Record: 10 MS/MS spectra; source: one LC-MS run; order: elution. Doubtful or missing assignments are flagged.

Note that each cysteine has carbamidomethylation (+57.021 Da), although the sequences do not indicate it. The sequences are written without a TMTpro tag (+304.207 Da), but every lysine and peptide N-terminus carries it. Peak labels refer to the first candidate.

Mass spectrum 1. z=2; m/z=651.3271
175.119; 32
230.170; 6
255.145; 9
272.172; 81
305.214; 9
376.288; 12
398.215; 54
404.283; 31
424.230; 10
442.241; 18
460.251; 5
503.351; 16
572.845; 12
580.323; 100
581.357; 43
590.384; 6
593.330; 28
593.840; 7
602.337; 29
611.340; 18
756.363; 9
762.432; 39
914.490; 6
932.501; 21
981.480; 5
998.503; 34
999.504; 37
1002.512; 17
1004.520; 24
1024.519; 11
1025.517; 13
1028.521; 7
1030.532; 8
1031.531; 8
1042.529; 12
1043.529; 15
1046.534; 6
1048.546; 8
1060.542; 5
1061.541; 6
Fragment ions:
m/z 175.12: y1
m/z 272.17: y2
m/z 404.28: b1
m/z 503.35: b2
m/z 590.38: b3
m/z 762.43: b5
m/z 255.15: y2-NH3
m/z 442.24: y4-H3PO4
m/z 932.50: b7-H3PO4
m/z 376.29: a1
m/z 602.34: prec-H3PO4 2+
m/z 305.21: whole tag
Putative peptide: VVSGDTS[Phospho]PR [near certain]
Calculated mass: 1300.6349 Da | Share of listed intensity explained: 37% | Protein's organism: Homo sapiens | Termini: one end was not made by the enzyme

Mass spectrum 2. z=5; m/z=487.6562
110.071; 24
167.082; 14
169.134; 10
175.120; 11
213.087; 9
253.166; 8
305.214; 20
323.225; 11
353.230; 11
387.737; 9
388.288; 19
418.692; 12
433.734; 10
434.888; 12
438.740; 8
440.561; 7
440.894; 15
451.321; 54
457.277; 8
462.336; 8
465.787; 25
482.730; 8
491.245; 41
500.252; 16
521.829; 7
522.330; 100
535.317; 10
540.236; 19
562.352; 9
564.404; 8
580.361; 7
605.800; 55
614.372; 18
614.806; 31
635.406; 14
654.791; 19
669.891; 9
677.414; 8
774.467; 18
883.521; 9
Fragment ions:
m/z 451.32: y1
m/z 580.36: y2
m/z 677.41: y3
m/z 774.47: y4
m/z 387.74: y4 2+
m/z 465.79: y5 2+
m/z 522.33: y6 2+
m/z 562.35: b3
m/z 457.28: y5-NH3 2+
m/z 305.21: whole tag
Putative peptide: SLGEQDQM[Oxidation]T[Phospho]LRPPEK selected as M+1 [toss-up]; else S[Phospho]LGEQDQM[Oxidation]TLRPPEK selected as M+1 [long shot]
Positional isomers that this scan does not fully resolve.

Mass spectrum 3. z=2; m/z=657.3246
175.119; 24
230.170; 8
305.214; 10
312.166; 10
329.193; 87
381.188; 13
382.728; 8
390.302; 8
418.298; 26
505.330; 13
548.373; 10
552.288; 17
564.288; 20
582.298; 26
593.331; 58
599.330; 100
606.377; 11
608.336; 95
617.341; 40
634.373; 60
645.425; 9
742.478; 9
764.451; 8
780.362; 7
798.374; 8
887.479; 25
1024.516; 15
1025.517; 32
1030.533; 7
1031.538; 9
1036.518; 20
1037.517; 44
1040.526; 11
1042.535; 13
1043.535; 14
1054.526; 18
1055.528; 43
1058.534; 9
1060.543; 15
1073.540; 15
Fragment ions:
m/z 175.12: y1
m/z 329.19: y3
m/z 418.30: b1
m/z 505.33: b2
m/z 634.37: b3
m/z 312.17: y3-NH3
m/z 582.30: y6-H3PO4
m/z 798.37: y8-H3PO4
m/z 887.48: b6-H3PO4
m/z 390.30: a1
m/z 606.38: a3
m/z 608.34: prec-H3PO4 2+
m/z 305.21: whole tag
Putative peptide: LSEPSS[Phospho]PGR [likely]; else LSEPS[Phospho]SPGR [long shot]
Positional isomers that this scan does not fully resolve.
Protein's organism: Homo sapiens

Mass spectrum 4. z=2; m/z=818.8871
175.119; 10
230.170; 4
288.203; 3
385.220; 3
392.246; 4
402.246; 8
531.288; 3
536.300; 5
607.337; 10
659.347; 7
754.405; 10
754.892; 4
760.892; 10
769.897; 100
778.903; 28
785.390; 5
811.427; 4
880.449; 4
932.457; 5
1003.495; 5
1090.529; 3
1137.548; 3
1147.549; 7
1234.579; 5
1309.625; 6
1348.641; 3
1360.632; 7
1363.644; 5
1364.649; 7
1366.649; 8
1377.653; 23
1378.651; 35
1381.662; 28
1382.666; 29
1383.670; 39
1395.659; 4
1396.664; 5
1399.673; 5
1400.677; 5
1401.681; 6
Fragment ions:
m/z 175.12: y1
m/z 288.20: y2
m/z 402.25: y3
m/z 531.29: y4
m/z 659.35: y5
m/z 392.25: b1
m/z 536.30: b3
m/z 607.34: b4
m/z 754.41: b5
m/z 811.43: b6
m/z 385.22: y3-NH3
m/z 785.39: y7-H3PO4
m/z 932.46: y8-H3PO4
m/z 1003.50: y9-H3PO4
m/z 1090.53: y10-H3PO4
m/z 1147.55: y11-H3PO4
m/z 880.45: b7-H3PO4
m/z 1137.55: b9-H3PO4
m/z 769.90: prec-H3PO4 2+
Putative peptide: SGSAFGS[Phospho]QENLR [near certain]
Calculated mass: 1635.7579 Da | Share of listed intensity explained: 43% | Protein's organism: Homo sapiens | Termini: one end was not made by the enzyme

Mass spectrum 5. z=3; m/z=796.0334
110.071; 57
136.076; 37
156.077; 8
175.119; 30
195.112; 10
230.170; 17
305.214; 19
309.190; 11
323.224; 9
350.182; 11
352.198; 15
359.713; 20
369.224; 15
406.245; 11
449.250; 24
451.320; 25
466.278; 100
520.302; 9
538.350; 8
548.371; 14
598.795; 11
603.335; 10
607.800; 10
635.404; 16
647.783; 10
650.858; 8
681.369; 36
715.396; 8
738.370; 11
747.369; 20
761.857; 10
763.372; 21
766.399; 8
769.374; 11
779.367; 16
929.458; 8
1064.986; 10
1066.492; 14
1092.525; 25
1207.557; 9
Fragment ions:
m/z 175.12: y1
m/z 369.22: y3
m/z 466.28: y4
m/z 603.34: y5
m/z 766.40: y6
m/z 929.46: y7
m/z 1092.53: y8
m/z 1207.56: y9
m/z 647.78: b8 2+
m/z 352.20: y3-NH3
m/z 449.25: y4-NH3
m/z 309.19: b3-H3PO4 2+
m/z 359.71: b4-H3PO4 2+
m/z 598.80: b8-H3PO4 2+
m/z 761.86: b10-H3PO4 2+
m/z 763.37: prec-H3PO4 3+
m/z 195.11: int. PP
m/z 110.07: imm(H)
m/z 136.08: imm(Y)
m/z 305.21: whole tag
Putative peptide: S[Phospho]RSTAYEDYYYHPPPR [toss-up]; else SRS[Phospho]TAYEDYYYHPPPR [toss-up]; else SRST[Phospho]AYEDYYYHPPPR [long shot]
Positional isomers that this scan does not fully resolve.
Protein's organism: Homo sapiens

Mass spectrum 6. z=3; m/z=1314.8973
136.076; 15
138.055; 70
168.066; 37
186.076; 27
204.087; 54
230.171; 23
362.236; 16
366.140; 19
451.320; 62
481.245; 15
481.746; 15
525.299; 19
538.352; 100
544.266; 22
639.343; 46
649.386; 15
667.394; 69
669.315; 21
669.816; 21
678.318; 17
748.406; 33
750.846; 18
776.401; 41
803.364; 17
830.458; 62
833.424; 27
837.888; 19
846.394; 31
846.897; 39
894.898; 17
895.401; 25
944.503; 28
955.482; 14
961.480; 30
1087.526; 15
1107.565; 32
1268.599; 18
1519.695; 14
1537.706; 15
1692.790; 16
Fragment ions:
m/z 451.32: y1
m/z 538.35: y2
m/z 667.39: y3
m/z 830.46: y4
m/z 944.50: y5
m/z 1107.57: y6
m/z 1537.71: y12
m/z 846.39: y14 2+
m/z 362.24: b1
m/z 525.30: b2
m/z 639.34: b3
m/z 776.40: b4
m/z 833.42: b5
m/z 961.48: b6
m/z 481.25: b6 2+
m/z 1268.60: b9
m/z 678.32: b10 2+
m/z 803.36: b12 2+
m/z 649.39: y3-H2O
m/z 1519.70: y12-H2O
m/z 837.89: y14-NH3 2+
m/z 1087.53: b8-H2O
m/z 544.27: b8-H2O 2+
m/z 669.32: b10-H2O 2+
m/z 750.85: b11-H2O 2+
m/z 894.90: b14-H3PO4 2+
m/z 748.41: a4
m/z 136.08: imm(Y)
m/z 481.75: b6 2+ isotope
m/z 669.82: b10-H2O 2+ isotope
m/z 846.90: y14 2+ isotope
m/z 895.40: b14-H3PO4 2+ isotope
Putative peptide: GYNHGQGSYSYSNS[Phospho]YNSPGGGGGSDYNYESK selected as M+1 [long shot]; else GYNHGQGS[Phospho]YSYSNSYNSPGGGGGSDYNYESK selected as M+1 [long shot]; else GYNHGQGSYS[Phospho]YSNSYNSPGGGGGSDYNYESK selected as M+1 [long shot]; else GYNHGQGSYSYSNSYNS[Phospho]PGGGGGSDYNYESK selected as M+1 [long shot]
Positional isomers that this scan does not fully resolve.

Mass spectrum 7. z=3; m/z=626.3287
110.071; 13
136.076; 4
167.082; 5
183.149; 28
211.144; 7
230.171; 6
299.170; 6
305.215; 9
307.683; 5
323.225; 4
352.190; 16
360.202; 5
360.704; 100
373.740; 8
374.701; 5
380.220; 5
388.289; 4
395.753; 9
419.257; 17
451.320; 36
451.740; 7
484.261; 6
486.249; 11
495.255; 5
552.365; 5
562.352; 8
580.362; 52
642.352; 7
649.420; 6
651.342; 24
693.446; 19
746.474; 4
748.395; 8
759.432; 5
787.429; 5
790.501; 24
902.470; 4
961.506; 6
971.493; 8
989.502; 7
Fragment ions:
m/z 451.32: y1
m/z 580.36: y2
m/z 693.45: y3
m/z 790.50: y4
m/z 395.75: y4 2+
m/z 419.26: b1
m/z 562.35: y2-H2O
m/z 651.34: b3-H3PO4
m/z 748.40: b4-H3PO4
m/z 902.47: b6-H3PO4
m/z 989.50: b7-H3PO4
m/z 183.15: int. PI-CO
m/z 211.14: int. PI
m/z 136.08: imm(Y)
m/z 305.22: whole tag
Putative peptide: NYS[Phospho]PPGSPIEK [near certain]
Calculated mass: 1875.9629 Da | Share of listed intensity explained: 50% | Protein's organism: Homo sapiens | Termini: one end was not made by the enzyme

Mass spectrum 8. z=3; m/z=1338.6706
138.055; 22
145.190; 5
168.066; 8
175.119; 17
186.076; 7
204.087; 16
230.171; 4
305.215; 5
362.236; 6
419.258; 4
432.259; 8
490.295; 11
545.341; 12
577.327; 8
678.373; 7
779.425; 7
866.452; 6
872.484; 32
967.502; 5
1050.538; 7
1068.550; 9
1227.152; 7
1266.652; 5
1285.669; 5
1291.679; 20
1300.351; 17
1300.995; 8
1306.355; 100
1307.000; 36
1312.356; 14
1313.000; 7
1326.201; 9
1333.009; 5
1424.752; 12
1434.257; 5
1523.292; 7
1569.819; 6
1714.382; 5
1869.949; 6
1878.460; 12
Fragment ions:
m/z 175.12: y1
m/z 432.26: y4
m/z 545.34: y5
m/z 872.48: y8
m/z 362.24: b1
m/z 419.26: b2
m/z 490.30: b3
m/z 577.33: b4
m/z 678.37: b5
m/z 779.43: b6
m/z 866.45: b7
m/z 967.50: b8
m/z 1068.55: b9
m/z 1266.65: b11
m/z 1050.54: b9-H2O
m/z 305.22: whole tag
Putative peptide: GGASTTSTTPTPTPSSTSTSRPVPTAQLS[Phospho]PTEISAVR selected as M+1 [toss-up]; else GGASTTSTTPTPT[Phospho]PSSTSTSRPVPTAQLSPTEISAVR selected as M+1 [long shot]
Positional isomers that this scan does not fully resolve.

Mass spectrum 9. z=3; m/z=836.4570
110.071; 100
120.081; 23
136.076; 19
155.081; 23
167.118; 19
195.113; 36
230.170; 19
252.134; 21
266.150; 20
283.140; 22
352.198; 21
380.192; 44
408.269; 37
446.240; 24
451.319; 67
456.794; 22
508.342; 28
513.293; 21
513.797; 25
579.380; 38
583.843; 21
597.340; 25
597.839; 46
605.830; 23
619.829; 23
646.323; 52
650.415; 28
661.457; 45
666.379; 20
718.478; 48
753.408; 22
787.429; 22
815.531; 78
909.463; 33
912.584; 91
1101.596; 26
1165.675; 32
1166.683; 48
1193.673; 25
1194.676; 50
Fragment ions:
m/z 451.32: y1
m/z 508.34: y2
m/z 718.48: y4
m/z 815.53: y5
m/z 408.27: y5 2+
m/z 912.58: y6
m/z 456.79: y6 2+
m/z 666.38: b3
m/z 753.41: b4
m/z 909.46: b6-H3PO4
m/z 167.12: int. PP-CO
m/z 195.11: int. PP
m/z 110.07: imm(H)
m/z 120.08: imm(F)
Putative peptide: DVFSSS[Phospho]PLHLQPPPLGK [toss-up]; else DVFSS[Phospho]SPLHLQPPPLGK [long shot]
Positional isomers that this scan does not fully resolve.
Protein's organism: Homo sapiens

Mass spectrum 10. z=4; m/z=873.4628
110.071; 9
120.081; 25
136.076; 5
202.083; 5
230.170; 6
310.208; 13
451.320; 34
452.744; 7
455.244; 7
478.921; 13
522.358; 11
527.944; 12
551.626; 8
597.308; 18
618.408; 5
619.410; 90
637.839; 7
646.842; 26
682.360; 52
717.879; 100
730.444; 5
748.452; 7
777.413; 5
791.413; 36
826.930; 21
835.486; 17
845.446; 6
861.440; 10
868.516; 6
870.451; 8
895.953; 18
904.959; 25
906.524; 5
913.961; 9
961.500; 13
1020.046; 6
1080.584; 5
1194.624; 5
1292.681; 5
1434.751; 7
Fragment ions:
m/z 451.32: y1
m/z 522.36: y2
m/z 619.41: y3
m/z 310.21: y3 2+
m/z 748.45: y4
m/z 835.49: y5
m/z 906.52: y6
m/z 1080.58: y8
m/z 1194.62: y9
m/z 452.74: b5 2+
m/z 597.31: b8 2+
m/z 1292.68: b9
m/z 646.84: b9 2+
m/z 682.36: b10 2+
m/z 1434.75: b11
m/z 717.88: b11 2+
m/z 791.41: b12 2+
m/z 826.93: b13 2+
m/z 870.45: b14 2+
m/z 913.96: b15 2+
m/z 1020.05: b17 2+
m/z 730.44: y4-H2O
m/z 637.84: b9-H2O 2+
m/z 861.44: b14-H2O 2+
m/z 904.96: b15-H2O 2+
m/z 961.50: b16-H2O 2+
m/z 202.08: int. NS
m/z 120.08: imm(F)
Putative peptide: RAEQDSTTVAAFASSLVSGLNSSASEPAK selected as M+1 [very likely]
Calculated mass: 3488.8244 Da | Share of listed intensity explained: 85% | Protein's organism: Homo sapiens

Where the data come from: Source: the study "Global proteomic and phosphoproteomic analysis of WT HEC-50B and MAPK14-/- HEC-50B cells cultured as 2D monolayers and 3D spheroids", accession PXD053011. The biological source of the sample is Homo sapiens. Sample conditions: strain: HEC-50B; material: cells; time: 12 days culture; extract: phosphopeptides (Fe-NTA enrichment); mixed conditions: wild type and MAPK14 knockout, 2D monolayer and 3D spheroid; fraction: 2. Protein digestion was performed with trypsin. The mass spectrometer used was Orbitrap Exploris 480, with HCD as the fragmentation method.